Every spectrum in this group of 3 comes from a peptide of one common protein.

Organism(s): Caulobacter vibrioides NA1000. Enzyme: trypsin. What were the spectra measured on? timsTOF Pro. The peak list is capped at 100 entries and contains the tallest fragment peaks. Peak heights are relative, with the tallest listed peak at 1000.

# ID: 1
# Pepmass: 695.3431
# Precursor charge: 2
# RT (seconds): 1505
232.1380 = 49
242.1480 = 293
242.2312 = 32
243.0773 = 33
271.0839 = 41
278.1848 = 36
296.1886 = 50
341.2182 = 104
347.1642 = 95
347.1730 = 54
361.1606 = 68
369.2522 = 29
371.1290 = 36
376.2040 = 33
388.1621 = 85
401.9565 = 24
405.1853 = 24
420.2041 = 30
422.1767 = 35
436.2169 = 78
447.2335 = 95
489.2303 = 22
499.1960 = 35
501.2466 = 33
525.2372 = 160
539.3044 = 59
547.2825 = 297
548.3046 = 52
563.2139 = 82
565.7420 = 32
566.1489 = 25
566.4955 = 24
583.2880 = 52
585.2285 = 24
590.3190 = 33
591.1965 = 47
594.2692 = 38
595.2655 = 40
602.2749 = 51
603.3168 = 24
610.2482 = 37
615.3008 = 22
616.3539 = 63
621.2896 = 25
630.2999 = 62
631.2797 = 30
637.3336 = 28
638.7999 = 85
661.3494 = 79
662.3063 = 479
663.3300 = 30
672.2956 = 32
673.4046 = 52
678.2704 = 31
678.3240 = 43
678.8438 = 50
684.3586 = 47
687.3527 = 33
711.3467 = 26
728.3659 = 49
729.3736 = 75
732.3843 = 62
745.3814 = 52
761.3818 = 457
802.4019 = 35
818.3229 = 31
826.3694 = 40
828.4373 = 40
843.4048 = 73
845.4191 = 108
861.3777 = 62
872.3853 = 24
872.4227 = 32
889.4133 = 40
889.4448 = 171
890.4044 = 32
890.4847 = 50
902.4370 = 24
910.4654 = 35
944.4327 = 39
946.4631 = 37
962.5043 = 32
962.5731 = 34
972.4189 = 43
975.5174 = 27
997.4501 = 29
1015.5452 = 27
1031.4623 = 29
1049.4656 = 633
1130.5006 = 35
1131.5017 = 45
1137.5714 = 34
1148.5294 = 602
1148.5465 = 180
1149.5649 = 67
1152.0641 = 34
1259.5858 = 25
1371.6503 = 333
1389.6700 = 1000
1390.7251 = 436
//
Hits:
1. LQVC(+57.02)QVDTVDGR (prob. 99%)
Matched peaks:
232.1380 y2
347.1642 y3
547.2825 y5
662.3063 y6
761.3818 y7
889.4448 y8
1049.4656 y9
525.2372 y9++
1148.5294 y10
638.7999 y11++
242.1480 b2
341.2182 b3
501.2466 b4
728.3659 b6
843.4048 b7
944.4327 b8
872.4227 y8-NH3
436.2169 y8-H2O++
1031.4623 y9-H2O
1131.5017 y10-NH3
1259.5858 y11-NH3
630.2999 y11-NH3++
711.3467 b6-NH3
826.3694 b7-NH3
1389.6700 prec
388.1621 int QVC(+57.02)

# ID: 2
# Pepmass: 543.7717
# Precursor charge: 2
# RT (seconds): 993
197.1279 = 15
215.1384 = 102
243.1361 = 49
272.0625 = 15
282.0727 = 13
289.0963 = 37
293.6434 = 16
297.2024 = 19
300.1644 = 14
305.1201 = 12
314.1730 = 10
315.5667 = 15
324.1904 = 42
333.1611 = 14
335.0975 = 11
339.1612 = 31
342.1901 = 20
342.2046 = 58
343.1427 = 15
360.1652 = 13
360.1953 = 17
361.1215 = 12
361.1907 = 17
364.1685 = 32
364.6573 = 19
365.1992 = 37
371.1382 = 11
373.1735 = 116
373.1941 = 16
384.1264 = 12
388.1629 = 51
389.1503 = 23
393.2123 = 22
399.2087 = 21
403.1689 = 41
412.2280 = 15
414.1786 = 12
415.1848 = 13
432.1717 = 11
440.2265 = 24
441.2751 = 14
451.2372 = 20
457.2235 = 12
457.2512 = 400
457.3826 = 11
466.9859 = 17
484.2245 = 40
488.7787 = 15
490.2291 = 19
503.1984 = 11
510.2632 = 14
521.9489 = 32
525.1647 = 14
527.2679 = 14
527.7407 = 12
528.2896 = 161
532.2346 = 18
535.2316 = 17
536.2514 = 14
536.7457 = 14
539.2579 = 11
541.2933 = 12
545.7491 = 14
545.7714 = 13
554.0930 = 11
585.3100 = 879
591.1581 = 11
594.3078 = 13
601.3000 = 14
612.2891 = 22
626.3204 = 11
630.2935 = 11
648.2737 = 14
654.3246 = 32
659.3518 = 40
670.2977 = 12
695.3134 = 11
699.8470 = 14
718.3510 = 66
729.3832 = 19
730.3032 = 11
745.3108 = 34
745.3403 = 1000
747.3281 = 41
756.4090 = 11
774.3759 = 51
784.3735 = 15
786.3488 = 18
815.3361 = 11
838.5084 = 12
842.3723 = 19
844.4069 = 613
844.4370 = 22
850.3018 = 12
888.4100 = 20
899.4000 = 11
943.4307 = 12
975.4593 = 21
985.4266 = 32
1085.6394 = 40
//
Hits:
1. EIVC(+57.02)GAPNAR (prob. 99%)
Matched peaks:
360.1953 y3
457.2512 y4
528.2896 y5
585.3100 y6
745.3403 y7
373.1735 y7++
844.4069 y8
243.1361 b2
342.2046 b3
630.2935 b6
342.1901 y3-H2O
440.2265 y4-NH3
364.6573 y7-NH3++
324.1904 b3-H2O
484.2245 b4-H2O
612.2891 b6-H2O
215.1384 a2
289.0963 int C(+57.02)GA
388.1629 int VC(+57.02)GA

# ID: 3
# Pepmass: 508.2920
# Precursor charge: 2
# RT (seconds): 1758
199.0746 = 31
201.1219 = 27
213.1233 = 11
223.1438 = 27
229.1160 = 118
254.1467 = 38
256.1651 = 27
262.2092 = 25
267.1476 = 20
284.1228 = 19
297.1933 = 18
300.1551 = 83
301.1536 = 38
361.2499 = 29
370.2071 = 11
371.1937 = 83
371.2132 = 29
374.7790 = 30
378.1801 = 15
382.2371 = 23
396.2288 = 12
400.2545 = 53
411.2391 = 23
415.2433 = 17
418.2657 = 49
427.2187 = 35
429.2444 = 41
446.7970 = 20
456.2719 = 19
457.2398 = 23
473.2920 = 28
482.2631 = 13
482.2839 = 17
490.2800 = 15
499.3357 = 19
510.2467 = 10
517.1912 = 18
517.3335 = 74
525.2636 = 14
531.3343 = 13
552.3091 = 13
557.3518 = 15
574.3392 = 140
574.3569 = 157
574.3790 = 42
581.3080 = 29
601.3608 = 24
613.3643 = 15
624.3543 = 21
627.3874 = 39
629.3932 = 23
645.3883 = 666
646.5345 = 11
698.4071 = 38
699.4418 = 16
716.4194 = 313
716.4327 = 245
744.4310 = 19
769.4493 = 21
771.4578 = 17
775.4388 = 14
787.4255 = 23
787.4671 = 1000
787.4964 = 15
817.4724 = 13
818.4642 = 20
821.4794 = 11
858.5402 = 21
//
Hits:
1. DLAAAGVGTLK (prob. 99%)
Matched peaks:
361.2499 y3
418.2657 y4
517.3335 y5
574.3569 y6
645.3883 y7
716.4327 y8
787.4671 y9
229.1160 b2
300.1551 b3
371.1937 b4
400.2545 y4-H2O
627.3874 y7-H2O
698.4071 y8-H2O
769.4493 y9-H2O
201.1219 a2
256.1651 int LAA

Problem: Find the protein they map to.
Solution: Phenylalanine--tRNA ligase beta subunit (pheT, Q9A9E5).

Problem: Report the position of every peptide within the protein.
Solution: LQVCQVDTVDGR (62-73), EIVCGAPNAR (75-84), DLAAAGVGTLK (177-187).

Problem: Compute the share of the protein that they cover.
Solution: 33 out of 799 residues (4%).